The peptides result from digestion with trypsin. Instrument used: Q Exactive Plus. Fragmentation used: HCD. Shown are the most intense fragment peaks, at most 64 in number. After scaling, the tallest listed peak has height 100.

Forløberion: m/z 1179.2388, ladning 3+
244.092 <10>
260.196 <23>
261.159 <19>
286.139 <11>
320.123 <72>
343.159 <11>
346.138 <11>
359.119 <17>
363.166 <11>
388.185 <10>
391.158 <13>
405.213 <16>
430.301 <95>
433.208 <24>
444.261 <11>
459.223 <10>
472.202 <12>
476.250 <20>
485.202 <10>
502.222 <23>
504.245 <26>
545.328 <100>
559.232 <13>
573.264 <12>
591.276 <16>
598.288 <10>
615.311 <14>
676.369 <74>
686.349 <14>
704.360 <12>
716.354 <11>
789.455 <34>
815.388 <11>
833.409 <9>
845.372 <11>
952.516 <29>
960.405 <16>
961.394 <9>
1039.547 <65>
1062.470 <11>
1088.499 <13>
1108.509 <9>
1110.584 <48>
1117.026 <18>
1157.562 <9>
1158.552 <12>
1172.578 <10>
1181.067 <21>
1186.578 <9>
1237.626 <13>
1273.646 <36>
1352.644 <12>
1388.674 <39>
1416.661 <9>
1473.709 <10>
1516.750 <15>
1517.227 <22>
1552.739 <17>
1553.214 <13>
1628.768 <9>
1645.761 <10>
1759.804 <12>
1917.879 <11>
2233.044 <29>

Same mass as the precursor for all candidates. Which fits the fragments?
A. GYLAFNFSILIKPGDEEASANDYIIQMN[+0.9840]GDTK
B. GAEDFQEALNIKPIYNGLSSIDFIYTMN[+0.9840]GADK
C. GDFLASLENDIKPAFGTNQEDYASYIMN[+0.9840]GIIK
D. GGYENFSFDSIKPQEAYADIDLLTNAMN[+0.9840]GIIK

Answer: C, GDFLASLENDIKPAFGTNQEDYASYIMN[+0.9840]GIIK. b and y ions matched in the spectrum: 1 for A, 0 for B, 25 for C and 6 for D.

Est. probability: 0.99
Interpreted peaks: 244.092 = int(EN); 260.196 = y2; 261.159 = int(FL); 286.139 = int(N[+0.9840]GI); 320.123 = b3; 343.159 = int(NDI); 359.119 = int(END); 405.213 = a4; 430.301 = y4; 433.208 = b4; 444.261 = int(KPAF); 472.202 = int(LEND); 476.250 = a5; 485.202 = int(YASY); 504.245 = b5; 545.328 = y5; 573.264 = b6-H2O; 591.276 = b6; 676.369 = y6; 686.349 = b7-H2O; 704.360 = b7; 789.455 = y7; 815.388 = b8-H2O; 833.409 = b8; 952.516 = y8; 1039.547 = y9; 1062.470 = b10; 1108.509 = y20-NH3 2+; 1110.584 = y10; 1117.026 = y20 2+; 1181.067 = y21 2+; 1237.626 = y22 2+; 1273.646 = y11; 1388.674 = y12; 1416.661 = y25 2+; 1645.761 = y14; 1759.804 = y15; 1917.879 = y17; 2233.044 = y20